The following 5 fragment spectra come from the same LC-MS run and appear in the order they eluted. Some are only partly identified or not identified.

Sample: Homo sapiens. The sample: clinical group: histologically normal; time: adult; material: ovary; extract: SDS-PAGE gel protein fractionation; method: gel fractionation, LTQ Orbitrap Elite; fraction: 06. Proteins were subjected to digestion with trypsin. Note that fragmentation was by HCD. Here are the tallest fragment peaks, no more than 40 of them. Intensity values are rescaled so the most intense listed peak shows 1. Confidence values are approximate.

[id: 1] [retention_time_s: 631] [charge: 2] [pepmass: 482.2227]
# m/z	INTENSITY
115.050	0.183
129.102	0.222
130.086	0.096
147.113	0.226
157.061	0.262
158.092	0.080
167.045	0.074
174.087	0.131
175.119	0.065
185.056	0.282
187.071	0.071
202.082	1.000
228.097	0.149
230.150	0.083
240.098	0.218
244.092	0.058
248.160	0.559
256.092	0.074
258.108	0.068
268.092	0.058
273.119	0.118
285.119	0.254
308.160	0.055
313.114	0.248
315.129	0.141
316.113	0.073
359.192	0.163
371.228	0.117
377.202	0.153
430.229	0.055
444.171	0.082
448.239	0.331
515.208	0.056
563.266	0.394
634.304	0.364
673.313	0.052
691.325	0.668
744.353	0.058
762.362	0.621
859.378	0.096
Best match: SNAGADAETK (prob. 0.99)
Peak annotations: 147.113: y1 | 248.160: y2 | 377.202: y3 | 448.239: y4 | 563.266: y5 | 634.304: y6 | 691.325: y7 | 762.362: y8 | 202.082: b2 | 273.119: b3 | 129.102: y1-H2O | 130.086: y1-NH3 | 230.150: y2-H2O | 359.192: y3-H2O | 430.229: y4-H2O | 673.313: y7-H2O | 744.353: y8-H2O | 859.378: y9-NH3 | 185.056: b2-NH3 | 256.092: b3-NH3 | 313.114: b4-NH3 | 174.087: a2 | 187.071: internal AD | 244.092: internal GAD | 258.108: internal ADA | 315.129: internal AGAD | 316.113: internal DAE

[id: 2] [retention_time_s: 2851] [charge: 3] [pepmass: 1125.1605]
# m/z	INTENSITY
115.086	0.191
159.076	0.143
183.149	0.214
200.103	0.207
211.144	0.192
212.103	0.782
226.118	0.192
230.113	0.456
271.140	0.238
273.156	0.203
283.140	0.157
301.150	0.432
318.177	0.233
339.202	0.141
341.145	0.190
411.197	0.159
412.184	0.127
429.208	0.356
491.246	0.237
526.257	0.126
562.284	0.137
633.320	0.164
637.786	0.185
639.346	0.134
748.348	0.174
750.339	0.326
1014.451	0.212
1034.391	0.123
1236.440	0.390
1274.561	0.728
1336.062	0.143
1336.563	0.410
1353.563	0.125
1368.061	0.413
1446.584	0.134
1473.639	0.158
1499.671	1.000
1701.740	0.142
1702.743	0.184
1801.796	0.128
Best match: ASAAQPIPENM(+15.99)DNSMVSDPQPYHEDAASGAEK (prob. 0.45) or ASAAQPIPENMDNSM(+15.99)VSDPQPYHEDAASGAEK (prob. 0.45)
The peaks do not settle the modification site.
Peak annotations, assuming the first: 491.246: y5 | 562.284: y6 | 633.320: y7 | 748.348: y8 | 1014.451: y10 | 1274.561: y12 | 637.786: y12²⁺ | 1499.671: y14 | 750.339: y14²⁺ | 1701.740: y16 | 1368.061: y25²⁺ | 159.076: b2 | 230.113: b3 | 301.150: b4 | 429.208: b5 | 526.257: b6 | 639.346: b7 | 1336.062: y25-CH4SO²⁺ | 212.103: b3-H2O | 283.140: b4-H2O | 411.197: b5-H2O | 412.184: b5-NH3 | 273.156: a4 | 183.149: internal PI-CO | 200.103: internal AQ | 211.144: internal PI | 226.118: internal QP | 271.140: internal AAQ | 339.202: internal QPI | 341.145: internal PEN | 1336.563: y25-CH4SO²⁺ isotope | 1702.743: y16 isotope

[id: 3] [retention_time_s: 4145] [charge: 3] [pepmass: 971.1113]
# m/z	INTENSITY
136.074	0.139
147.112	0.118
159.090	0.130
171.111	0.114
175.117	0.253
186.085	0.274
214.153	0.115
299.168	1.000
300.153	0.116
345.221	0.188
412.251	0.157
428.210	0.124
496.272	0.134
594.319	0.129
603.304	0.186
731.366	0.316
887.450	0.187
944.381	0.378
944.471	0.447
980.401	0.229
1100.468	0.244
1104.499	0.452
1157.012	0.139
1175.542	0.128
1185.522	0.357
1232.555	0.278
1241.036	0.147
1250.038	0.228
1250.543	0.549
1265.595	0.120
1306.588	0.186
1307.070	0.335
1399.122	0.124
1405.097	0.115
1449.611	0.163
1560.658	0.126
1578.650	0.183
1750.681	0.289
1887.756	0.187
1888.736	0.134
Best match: LGQLEGLLQAHGDEGC(+57.02)GAC(+57.02)GGVQEELGR isolated at M+1 (prob. 0.90)
Peak annotations: 175.117: y1 | 345.221: y3 | 603.304: y5 | 731.366: y6 | 887.450: y8 | 944.471: y9 | 1104.499: y10 | 1175.542: y11 | 1232.555: y12 | 1449.611: y14 | 1578.650: y15 | 1750.681: y17 | 1887.756: y18 | 944.381: y18²⁺ | 1100.468: y21²⁺ | 1157.012: y22²⁺ | 1185.522: y23²⁺ | 1250.038: y24²⁺ | 1306.588: y25²⁺ | 1399.122: y27²⁺ | 171.111: b2 | 299.168: b3 | 412.251: b4 | 1241.036: y24-H2O²⁺ | 186.085: internal GQ | 300.153: internal LEG | 428.210: internal GQLE | 1250.543: y24²⁺ isotope

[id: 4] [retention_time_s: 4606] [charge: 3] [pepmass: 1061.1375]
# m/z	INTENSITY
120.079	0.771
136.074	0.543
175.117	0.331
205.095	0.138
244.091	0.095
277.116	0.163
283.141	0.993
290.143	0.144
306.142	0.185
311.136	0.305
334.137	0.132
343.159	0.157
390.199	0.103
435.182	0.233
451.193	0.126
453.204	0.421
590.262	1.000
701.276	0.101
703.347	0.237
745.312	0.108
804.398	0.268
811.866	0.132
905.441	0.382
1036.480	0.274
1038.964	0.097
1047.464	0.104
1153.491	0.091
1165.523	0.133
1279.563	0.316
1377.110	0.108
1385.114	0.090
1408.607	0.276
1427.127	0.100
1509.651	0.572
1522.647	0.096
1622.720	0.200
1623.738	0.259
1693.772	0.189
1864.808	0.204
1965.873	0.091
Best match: FYTGFEIN(+0.98)DQTGNALTENEMTTIHYDR (prob. 0.50) or FYTGFEINDQTGNALTENEMTTIHYDR isolated at M+1 (prob. 0.40) or FYTGFEINDQ(+0.98)TGNALTENEMTTIHYDR (prob. 0.05)
Peak annotations, assuming the first: 175.117: y1 | 290.143: y2 | 453.204: y3 | 590.262: y4 | 703.347: y5 | 804.398: y6 | 905.441: y7 | 1036.480: y8 | 1165.523: y9 | 1279.563: y10 | 1408.607: y11 | 1509.651: y12 | 1622.720: y13 | 811.866: y13²⁺ | 1693.772: y14 | 1965.873: y17 | 1047.464: y18²⁺ | 311.136: b2 | 745.312: b6 | 1038.964: y18-NH3²⁺ | 1153.491: y20-H2O²⁺ | 1427.127: y25-H2O²⁺ | 451.193: b4-H2O | 283.141: a2 | 205.095: internal GF | 244.091: internal DQ | 277.116: internal FE | 306.142: internal TGF | 334.137: internal GFE | 390.199: internal FEI | 435.182: internal TGFE | 120.079: imm(F) | 136.074: imm(Y)

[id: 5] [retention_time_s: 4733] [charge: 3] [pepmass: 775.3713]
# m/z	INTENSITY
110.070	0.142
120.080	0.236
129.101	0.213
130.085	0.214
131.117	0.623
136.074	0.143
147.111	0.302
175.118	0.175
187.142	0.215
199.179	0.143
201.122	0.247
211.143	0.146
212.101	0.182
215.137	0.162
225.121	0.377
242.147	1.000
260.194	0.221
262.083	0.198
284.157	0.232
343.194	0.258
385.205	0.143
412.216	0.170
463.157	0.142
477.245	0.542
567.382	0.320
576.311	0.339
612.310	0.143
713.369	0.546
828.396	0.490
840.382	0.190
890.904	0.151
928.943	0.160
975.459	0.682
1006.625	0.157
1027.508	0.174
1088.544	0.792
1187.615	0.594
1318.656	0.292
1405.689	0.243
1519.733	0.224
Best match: LQTSLTC(+57.02)NSMVLFDHVGC(+57.02)LK isolated at M+1 (prob. 0.90)
Peak annotations: 147.111: y1 | 260.194: y2 | 477.245: y4 | 576.311: y5 | 713.369: y6 | 828.396: y7 | 975.459: y8 | 1088.544: y9 | 1187.615: y10 | 1318.656: y11 | 1405.689: y12 | 1519.733: y13 | 840.382: y14²⁺ | 890.904: y15²⁺ | 242.147: b2 | 343.194: b3 | 129.101: y1-H2O | 130.085: y1-NH3 | 225.121: b2-NH3 | 412.216: b4-H2O | 187.142: internal LT-CO | 201.122: internal SL | 215.137: internal LT | 262.083: internal TC(+57.02) | 463.157: internal TC(+57.02)NS | 110.070: imm(H) | 120.080: imm(F)